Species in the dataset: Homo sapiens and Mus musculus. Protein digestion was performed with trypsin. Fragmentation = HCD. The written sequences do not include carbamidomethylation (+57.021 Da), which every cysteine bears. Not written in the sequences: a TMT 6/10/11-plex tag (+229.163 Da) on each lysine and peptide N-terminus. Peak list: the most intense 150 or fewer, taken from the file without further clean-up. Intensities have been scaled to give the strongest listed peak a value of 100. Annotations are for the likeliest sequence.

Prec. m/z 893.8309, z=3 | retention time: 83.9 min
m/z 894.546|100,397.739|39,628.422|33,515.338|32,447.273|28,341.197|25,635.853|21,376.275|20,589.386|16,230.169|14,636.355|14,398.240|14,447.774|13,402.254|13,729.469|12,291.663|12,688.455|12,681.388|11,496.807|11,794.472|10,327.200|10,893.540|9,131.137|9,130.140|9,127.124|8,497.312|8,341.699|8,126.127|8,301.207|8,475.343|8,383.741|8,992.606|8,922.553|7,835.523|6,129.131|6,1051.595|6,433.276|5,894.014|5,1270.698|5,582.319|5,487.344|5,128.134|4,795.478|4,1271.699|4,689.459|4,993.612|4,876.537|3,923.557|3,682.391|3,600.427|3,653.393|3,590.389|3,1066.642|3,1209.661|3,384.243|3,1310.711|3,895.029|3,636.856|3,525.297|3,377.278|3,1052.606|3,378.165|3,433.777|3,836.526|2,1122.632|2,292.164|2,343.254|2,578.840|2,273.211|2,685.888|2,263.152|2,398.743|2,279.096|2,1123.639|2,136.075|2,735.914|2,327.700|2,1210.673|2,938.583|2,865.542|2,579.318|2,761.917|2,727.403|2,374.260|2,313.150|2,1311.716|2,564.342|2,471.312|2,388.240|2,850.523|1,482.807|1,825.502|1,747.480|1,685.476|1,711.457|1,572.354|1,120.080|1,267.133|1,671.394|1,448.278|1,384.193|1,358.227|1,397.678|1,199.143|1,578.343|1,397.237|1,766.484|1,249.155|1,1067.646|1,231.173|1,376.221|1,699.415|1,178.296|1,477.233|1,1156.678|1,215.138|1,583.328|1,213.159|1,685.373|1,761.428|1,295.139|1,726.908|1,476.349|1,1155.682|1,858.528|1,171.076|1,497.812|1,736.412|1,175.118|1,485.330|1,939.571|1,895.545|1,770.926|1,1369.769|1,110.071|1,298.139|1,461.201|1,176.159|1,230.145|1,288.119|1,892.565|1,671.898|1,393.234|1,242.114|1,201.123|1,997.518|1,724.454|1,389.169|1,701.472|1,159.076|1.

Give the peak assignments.
| m/z | ion |
|---|---|
| 376.275 | y1 |
| 475.343 | y2 |
| 589.386 | y3 |
| 688.455 | y4 |
| 835.523 | y5 |
| 922.553 | y6 |
| 1051.595 | y7 |
| 1122.632 | y8 |
| 1209.661 | y9 |
| 1310.711 | y10 |
| 388.240 | b2 |
| 525.297 | b3 |
| 263.152 | b3++ |
| 582.319 | b4 |
| 291.663 | b4++ |
| 681.388 | b5 |
| 341.197 | b5++ |
| 794.472 | b6 |
| 397.739 | b6++ |
| 447.273 | b7++ |
| 992.606 | b8 |
| 496.807 | b8++ |
| 578.343 | b9++ |
| 1270.698 | b10 |
| 635.853 | b10++ |
| 1369.769 | b11 |
| 735.914 | b12++ |
| 572.354 | y3-NH3 |
| 726.908 | b12-H2O++ |
| 653.393 | a5 |
| 159.076 | internal SA |
| 199.143 | internal VV |
| 201.123 | internal VT |
| 213.159 | internal VI |
| 279.096 | internal YD |
| 288.119 | internal SAE |
| 378.165 | internal VYD |
| 477.233 | internal VVYD |
| 110.071 | imm H |
| 120.080 | imm F |
| 136.075 | imm Y |
| 230.169 | whole tag |
| 126.127 | reporter ion |
| 127.124 | reporter ion |
| 128.134 | reporter ion |
| 129.131 | reporter ion |
| 130.140 | reporter ion |
| 131.137 | reporter ion |
| 231.173 | whole tag iso1 |
| 292.164 | b4++ iso1 |
| 341.699 | b5++ iso1 |
| 377.278 | y1 iso1 |
| 398.240 | b6++ iso1 |
| 398.743 | b6++ iso2 |
| 447.774 | b7++ iso1 |
| 448.278 | b7++ iso2 |
| 476.349 | y2 iso1 |
| 497.312 | b8++ iso1 |
| 497.812 | b8++ iso2 |
| 583.328 | b4 iso1 |
| 590.389 | y3 iso1 |
| 636.355 | b10++ iso1 |
| 636.856 | b10++ iso2 |
| 682.391 | b5 iso1 |
| 689.459 | y4 iso1 |
| 727.403 | b12-H2O++ iso1 |
| 736.412 | b12++ iso1 |
| 795.478 | b6 iso1 |
| 836.526 | y5 iso1 |
| 923.557 | y6 iso1 |
| 993.612 | b8 iso1 |
| 1052.606 | y7 iso1 |
| 1123.639 | y8 iso1 |
| 1210.673 | y9 iso1 |
| 1271.699 | b10 iso1 |
| 1311.716 | y10 iso1 |

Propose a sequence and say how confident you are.
GTHGVIVVYDVTSAESFVNVK (0.99)

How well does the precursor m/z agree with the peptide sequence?
Error +0.9 ppm vs. calculated m/z 893.8301.